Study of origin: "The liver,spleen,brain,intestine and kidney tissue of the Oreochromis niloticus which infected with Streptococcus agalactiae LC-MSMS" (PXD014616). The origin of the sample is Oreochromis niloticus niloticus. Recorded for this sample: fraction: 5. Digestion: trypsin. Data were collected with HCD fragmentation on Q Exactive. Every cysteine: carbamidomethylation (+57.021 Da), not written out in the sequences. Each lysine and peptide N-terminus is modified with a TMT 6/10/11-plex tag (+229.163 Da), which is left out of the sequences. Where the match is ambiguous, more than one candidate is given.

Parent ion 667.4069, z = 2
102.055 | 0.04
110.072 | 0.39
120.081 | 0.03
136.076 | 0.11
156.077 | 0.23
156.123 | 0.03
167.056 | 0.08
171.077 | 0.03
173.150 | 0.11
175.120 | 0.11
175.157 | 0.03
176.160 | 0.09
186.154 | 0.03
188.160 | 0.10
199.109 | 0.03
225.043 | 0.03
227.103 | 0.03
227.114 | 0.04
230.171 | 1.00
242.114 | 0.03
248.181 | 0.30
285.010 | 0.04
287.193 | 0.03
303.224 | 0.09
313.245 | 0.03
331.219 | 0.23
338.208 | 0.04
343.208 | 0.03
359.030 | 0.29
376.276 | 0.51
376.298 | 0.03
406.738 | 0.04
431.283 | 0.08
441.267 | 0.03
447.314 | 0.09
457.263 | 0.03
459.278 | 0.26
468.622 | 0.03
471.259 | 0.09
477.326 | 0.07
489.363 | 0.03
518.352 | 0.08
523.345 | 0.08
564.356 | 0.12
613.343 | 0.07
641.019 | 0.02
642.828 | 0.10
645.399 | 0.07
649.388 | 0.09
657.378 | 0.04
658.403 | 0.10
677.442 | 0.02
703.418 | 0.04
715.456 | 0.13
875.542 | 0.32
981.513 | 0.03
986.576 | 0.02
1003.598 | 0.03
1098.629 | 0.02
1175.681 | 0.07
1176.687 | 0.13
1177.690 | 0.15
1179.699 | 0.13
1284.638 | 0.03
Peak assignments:
m/z 376.28: y1 +K
m/z 477.33: y2 +T
m/z 564.36: y3 +S
m/z 677.44: y4 +L
m/z 875.54: y6 +PT
m/z 1003.60: y7 +Q
m/z 331.22: b1 +T
m/z 459.28: b2 +Q
m/z 657.38: b4 +PT
m/z 986.58: y7-NH3
m/z 441.27: b2-H2O
m/z 303.22: a1
m/z 431.28: a2
m/z 658.40: p-H2O²⁺
m/z 230.17: whole tag
Best match: TQPTLSTK - 0.99
Monoisotopic mass: 1332.8019 Da
Source protein: Si:ch211-11k18.4 (si:ch211-11k18.4, I3KTI8)
Measured neutral mass: 1332.799 Da
Order taken from the database: P3-T4